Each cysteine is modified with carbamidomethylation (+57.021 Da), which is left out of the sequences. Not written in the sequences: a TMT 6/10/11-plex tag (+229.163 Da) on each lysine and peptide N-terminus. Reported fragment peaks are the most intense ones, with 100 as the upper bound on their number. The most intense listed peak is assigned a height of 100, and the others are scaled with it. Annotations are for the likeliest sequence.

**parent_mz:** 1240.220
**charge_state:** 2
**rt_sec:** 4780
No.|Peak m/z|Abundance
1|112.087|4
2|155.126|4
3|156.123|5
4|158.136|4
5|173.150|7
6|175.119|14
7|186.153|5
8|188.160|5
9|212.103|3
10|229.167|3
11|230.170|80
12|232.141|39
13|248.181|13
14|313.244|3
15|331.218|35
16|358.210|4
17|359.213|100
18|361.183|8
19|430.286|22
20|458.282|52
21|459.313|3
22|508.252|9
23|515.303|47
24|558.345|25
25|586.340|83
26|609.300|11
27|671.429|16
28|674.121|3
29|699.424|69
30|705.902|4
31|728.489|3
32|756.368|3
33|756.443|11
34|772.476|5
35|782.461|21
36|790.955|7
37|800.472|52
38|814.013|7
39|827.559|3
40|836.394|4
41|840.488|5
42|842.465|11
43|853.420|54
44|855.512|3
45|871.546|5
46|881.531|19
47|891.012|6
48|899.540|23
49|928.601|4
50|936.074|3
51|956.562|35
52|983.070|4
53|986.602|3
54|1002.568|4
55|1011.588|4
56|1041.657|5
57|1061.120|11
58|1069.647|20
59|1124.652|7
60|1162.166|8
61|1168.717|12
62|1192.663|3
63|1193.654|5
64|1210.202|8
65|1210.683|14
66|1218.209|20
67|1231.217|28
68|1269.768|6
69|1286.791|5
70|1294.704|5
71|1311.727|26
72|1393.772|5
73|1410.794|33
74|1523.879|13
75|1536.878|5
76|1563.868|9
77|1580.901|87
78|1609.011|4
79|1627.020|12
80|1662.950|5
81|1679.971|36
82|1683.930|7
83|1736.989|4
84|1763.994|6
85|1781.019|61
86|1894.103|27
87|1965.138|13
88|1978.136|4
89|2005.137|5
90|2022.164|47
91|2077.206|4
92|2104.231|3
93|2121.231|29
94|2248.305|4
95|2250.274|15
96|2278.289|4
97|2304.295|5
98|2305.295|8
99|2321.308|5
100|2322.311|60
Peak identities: 112.09 = R-17 immonium; 175.12 = y1; 230.17 = intact tag; 232.14 = y2; 331.22 = a1; 359.21 = b1; 361.18 = y3; 430.29 = a2; 458.28 = b2; 459.31 = internal TK; 508.25 = y4; 515.30 = b3; 558.35 = a4; 586.34 = b4; 609.30 = y5; 671.43 = a5; 699.42 = b5; 705.90 = y10^2; 756.37 = y6; 772.48 = a6; 782.46 = b6-18; 790.96 = y12^2; 800.47 = b6; 814.01 = b12^2; 836.39 = y7-17; 840.49 = y13^2; 853.42 = y7; 871.55 = a7; 881.53 = b7-18; 891.01 = y14^2; 899.54 = b7; 936.07 = b14^2; 956.56 = b8; 983.07 = y16^2; 986.60 = b15^2; 1011.59 = y17^2; 1041.66 = a9; 1061.12 = y18^2; 1069.65 = b9; 1124.65 = b17^2; 1168.72 = b10; 1192.66 = y8-18; 1193.65 = y8-17; 1210.68 = y8; 1231.22 = parent-18^2; 1269.77 = b11; 1294.70 = y9-17; 1311.73 = y9; 1393.77 = y10-17; 1410.79 = y10; 1523.88 = y11; 1563.87 = y12-17; 1580.90 = y12; 1609.01 = b12-18; 1627.02 = b12; 1662.95 = y13-17; 1679.97 = y13; 1763.99 = y14-17; 1781.02 = y14; 1894.10 = y15; 1965.14 = y16; 2005.14 = y17-17; 2022.16 = y17; 2121.23 = y18; 2248.31 = b17
Leading candidate: EVGALTVGIVTKPFTFEGR 99%
Calculated mass: 2478.4252 Da
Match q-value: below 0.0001
Organism: Synechococcus elongatus
Stretches of unproven order: none

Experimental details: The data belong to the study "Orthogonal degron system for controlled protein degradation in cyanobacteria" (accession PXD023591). Origin (species): Synechococcus elongatus PCC 7942 = FACHB-805. Recorded for this sample: strain: PCC 7942; method: TMT labelling, nanoLC-MS/MS Q Exactive HF-X, HCD DDA; mixed conditions: uninduced, 2 h induced, 4 h induced degron system (3 replicates each). The digesting enzyme was trypsin.